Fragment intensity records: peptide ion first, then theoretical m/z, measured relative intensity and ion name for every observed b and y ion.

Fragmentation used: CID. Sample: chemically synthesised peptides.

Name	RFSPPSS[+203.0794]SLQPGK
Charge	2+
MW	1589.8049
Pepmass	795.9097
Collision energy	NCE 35
MZ=301.187|INT=6 "y3+"
MZ=694.346|INT=100 "b11++"
MZ=1290.632|INT=8 "b10+"
MZ=1387.685|INT=8 "b11+"

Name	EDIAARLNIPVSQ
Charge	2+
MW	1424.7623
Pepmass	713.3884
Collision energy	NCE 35
MZ=234.108|INT=7 "y2+"
MZ=430.230|INT=62 "y4+"
MZ=543.314|INT=4 "y5+"
MZ=596.838|INT=1 "b11++"
MZ=640.354|INT=7 "b12++"
MZ=648.867|INT=2 "y12++"
MZ=656.336|INT=3 "b6+"
MZ=657.357|INT=3 "y6+"
MZ=769.420|INT=2 "b7+"
MZ=770.441|INT=2 "y7+"
MZ=883.463|INT=4 "b8+"
MZ=926.542|INT=2 "y8+"
MZ=996.547|INT=100 "b9+"
MZ=997.579|INT=45 "y9+"
MZ=1068.616|INT=1 "y10+"
MZ=1192.668|INT=8 "b11+"
MZ=1279.700|INT=3 "b12+"

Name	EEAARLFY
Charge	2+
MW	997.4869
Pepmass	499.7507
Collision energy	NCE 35
MZ=182.081|INT=100 "y1+"
MZ=259.092|INT=5 "b2+"
MZ=329.150|INT=46 "y2+"
MZ=330.130|INT=5 "b3+"
MZ=335.680|INT=4 "b6++"
MZ=370.708|INT=16 "y6++"
MZ=401.167|INT=18 "b4+"
MZ=409.214|INT=12 "b7++"
MZ=442.234|INT=14 "y3+"
MZ=557.268|INT=2 "b5+"
MZ=598.335|INT=30 "y4+"
MZ=669.372|INT=11 "y5+"
MZ=670.352|INT=7 "b6+"
MZ=740.409|INT=21 "y6+"
MZ=817.420|INT=28 "b7+"

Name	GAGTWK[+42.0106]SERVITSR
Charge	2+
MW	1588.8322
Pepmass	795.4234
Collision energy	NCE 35
MZ=262.151|INT=8 "y2+"
MZ=287.135|INT=4 "b4+"
MZ=363.199|INT=25 "y3+"
MZ=430.201|INT=4 "b8++"
MZ=473.214|INT=6 "b5+"
MZ=474.267|INT=13 "y8++"
MZ=476.283|INT=27 "y4+"
MZ=508.251|INT=9 "b9++"
MZ=557.786|INT=13 "b10++"
MZ=559.320|INT=14 "y9++"
MZ=575.351|INT=65 "y5+"
MZ=643.320|INT=24 "b6+"
MZ=652.359|INT=19 "y10++"
MZ=664.852|INT=12 "b12++"
MZ=702.883|INT=20 "y11++"
MZ=708.367|INT=8 "b13++"
MZ=730.352|INT=56 "b7+"
MZ=731.452|INT=100 "y6+"
MZ=766.913|INT=15 "y13++"
MZ=859.394|INT=11 "b8+"
MZ=860.495|INT=5 "y7+"
MZ=947.527|INT=16 "y8+"
MZ=1015.496|INT=33 "b9+"
MZ=1114.564|INT=38 "b10+"
MZ=1117.632|INT=4 "y9+"
MZ=1227.648|INT=65 "b11+"
MZ=1303.712|INT=5 "y10+"
MZ=1328.696|INT=16 "b12+"
MZ=1415.728|INT=45 "b13+"
MZ=1461.781|INT=2 "y12+"

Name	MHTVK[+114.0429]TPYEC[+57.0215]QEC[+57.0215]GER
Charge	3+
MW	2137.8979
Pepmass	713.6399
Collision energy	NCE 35
MZ=261.110|INT=3 "y4++"
MZ=269.107|INT=49 "b2+"
MZ=304.162|INT=2 "y2+"
MZ=361.183|INT=10 "y3+"
MZ=370.154|INT=9 "b3+"
MZ=389.661|INT=5 "y6++"
MZ=406.708|INT=5 "b6++"
MZ=455.234|INT=1 "b7++"
MZ=469.223|INT=3 "b4+"
MZ=469.676|INT=12 "y7++"
MZ=521.214|INT=30 "y4+"
MZ=534.198|INT=2 "y8++"
MZ=536.766|INT=8 "b8++"
MZ=601.287|INT=12 "b9++"
MZ=615.729|INT=3 "y9++"
MZ=650.256|INT=32 "y5+"
MZ=664.256|INT=100 "y10++"
MZ=681.302|INT=13 "b10++"
MZ=745.332|INT=9 "b11++"
MZ=778.315|INT=23 "y6+"
MZ=809.853|INT=11 "b12++"
MZ=812.408|INT=17 "b6+"
MZ=835.849|INT=37 "y12++"
MZ=885.383|INT=33 "y13++"
MZ=889.868|INT=4 "b13++"
MZ=909.461|INT=4 "b7+"
MZ=918.379|INT=9 "b14++"
MZ=935.907|INT=82 "y14++"
MZ=938.345|INT=38 "y7+"
MZ=982.900|INT=10 "b15++"
MZ=1004.436|INT=13 "y15++"
MZ=1067.388|INT=26 "y8+"
MZ=1072.524|INT=3 "b8+"
MZ=1201.567|INT=4 "b9+"
MZ=1230.451|INT=3 "y9+"
MZ=1327.504|INT=20 "y10+"
MZ=1428.552|INT=9 "y11+"

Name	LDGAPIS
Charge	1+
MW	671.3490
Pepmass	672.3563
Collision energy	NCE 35
MZ=286.140|INT=1 "b3+"
MZ=316.187|INT=100 "y3+"
MZ=357.177|INT=5 "b4+"
MZ=387.224|INT=2 "y4+"
MZ=444.245|INT=5 "y5+"
MZ=454.230|INT=9 "b5+"
MZ=559.272|INT=2 "y6+"
MZ=567.314|INT=80 "b6+"

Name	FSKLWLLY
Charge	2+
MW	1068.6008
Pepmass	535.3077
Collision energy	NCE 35
MZ=182.081|INT=42 "y1+"
MZ=235.108|INT=7 "b2+"
MZ=295.165|INT=29 "y2+"
MZ=363.203|INT=9 "b3+"
MZ=388.229|INT=6 "b6++"
MZ=408.249|INT=6 "y3+"
MZ=418.257|INT=3 "y6++"
MZ=444.771|INT=82 "b7++"
MZ=476.287|INT=11 "b4+"
MZ=594.329|INT=7 "y4+"
MZ=662.366|INT=18 "b5+"
MZ=707.413|INT=4 "y5+"
MZ=775.450|INT=41 "b6+"
MZ=835.508|INT=12 "y6+"
MZ=888.534|INT=100 "b7+"
MZ=922.540|INT=2 "y7+"

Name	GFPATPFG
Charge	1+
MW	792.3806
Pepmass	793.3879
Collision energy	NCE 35
MZ=320.160|INT=30 "y3+"
MZ=373.187|INT=1 "b4+"
MZ=421.208|INT=8 "y4+"
MZ=474.235|INT=71 "b5+"
MZ=571.287|INT=18 "b6+"
MZ=589.298|INT=100 "y6+"
MZ=718.356|INT=15 "b7+"
MZ=736.366|INT=1 "y7+"

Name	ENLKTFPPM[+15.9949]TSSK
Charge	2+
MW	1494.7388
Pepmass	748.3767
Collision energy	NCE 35
MZ=234.145|INT=6 "y2+"
MZ=244.093|INT=9 "b2+"
MZ=321.177|INT=3 "y3+"
MZ=357.177|INT=11 "b3+"
MZ=382.186|INT=3 "y7++"
MZ=415.724|INT=3 "b7++"
MZ=422.225|INT=6 "y4+"
MZ=455.721|INT=6 "y8++"
MZ=485.272|INT=11 "b4+"
MZ=506.244|INT=6 "y9++"
MZ=569.260|INT=9 "y5+"
MZ=570.292|INT=14 "y10++"
MZ=586.320|INT=17 "b5+"
MZ=588.292|INT=6 "b10++"
MZ=626.834|INT=11 "y11++"
MZ=631.808|INT=3 "b11++"
MZ=666.313|INT=11 "y6+"
MZ=675.324|INT=14 "b12++"
MZ=683.855|INT=20 "y12++"
MZ=733.388|INT=54 "b6+"
MZ=763.365|INT=100 "y7+"
MZ=830.441|INT=3 "b7+"
MZ=910.434|INT=49 "y8+"
MZ=1011.482|INT=57 "y9+"
MZ=1139.577|INT=17 "y10+"
MZ=1349.641|INT=6 "b12+"

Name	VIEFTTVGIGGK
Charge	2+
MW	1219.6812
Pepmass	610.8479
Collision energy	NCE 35
MZ=204.134|INT=2 "y2+"
MZ=213.160|INT=21 "b2+"
MZ=261.156|INT=18 "y3+"
MZ=342.202|INT=14 "b3+"
MZ=374.240|INT=9 "y4+"
MZ=431.261|INT=34 "y5+"
MZ=489.271|INT=10 "b4+"
MZ=504.772|INT=12 "y10++"
MZ=530.330|INT=15 "y6+"
MZ=561.314|INT=6 "y11++"
MZ=590.318|INT=8 "b5+"
MZ=631.377|INT=23 "y7+"
MZ=691.366|INT=6 "b6+"
MZ=732.425|INT=34 "y8+"
MZ=790.435|INT=10 "b7+"
MZ=847.456|INT=6 "b8+"
MZ=879.493|INT=48 "y9+"
MZ=960.540|INT=12 "b9+"
MZ=1008.536|INT=100 "y10+"
MZ=1017.562|INT=5 "b10+"
MZ=1074.583|INT=1 "b11+"
MZ=1121.620|INT=1 "y11+"

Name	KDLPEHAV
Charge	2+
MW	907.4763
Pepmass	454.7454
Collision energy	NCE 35
MZ=189.123|INT=11 "y2+"
MZ=228.116|INT=2 "y4++"
MZ=244.129|INT=9 "b2+"
MZ=276.642|INT=3 "y5++"
MZ=326.182|INT=14 "y3+"
MZ=333.184|INT=4 "y6++"
MZ=357.213|INT=26 "b3+"
MZ=360.687|INT=72 "b6++"
MZ=390.698|INT=6 "y7++"
MZ=396.206|INT=100 "b7++"
MZ=455.225|INT=4 "y4+"
MZ=552.278|INT=39 "y5+"
MZ=583.309|INT=8 "b5+"
MZ=665.362|INT=22 "y6+"
MZ=720.367|INT=22 "b6+"
MZ=780.389|INT=34 "y7+"
MZ=791.405|INT=2 "b7+"

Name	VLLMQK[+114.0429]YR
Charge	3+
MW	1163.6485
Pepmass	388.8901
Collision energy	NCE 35
MZ=175.119|INT=2 "y1+"
MZ=213.160|INT=19 "b2+"
MZ=290.664|INT=2 "y3++"
MZ=326.244|INT=4 "b3+"
MZ=338.182|INT=7 "y2+"
MZ=354.693|INT=5 "y4++"
MZ=420.213|INT=10 "y5++"
MZ=457.284|INT=1 "b4+"
MZ=476.755|INT=100 "y6++"
MZ=533.297|INT=21 "y7++"
MZ=580.320|INT=3 "y3+"
MZ=708.379|INT=4 "y4+"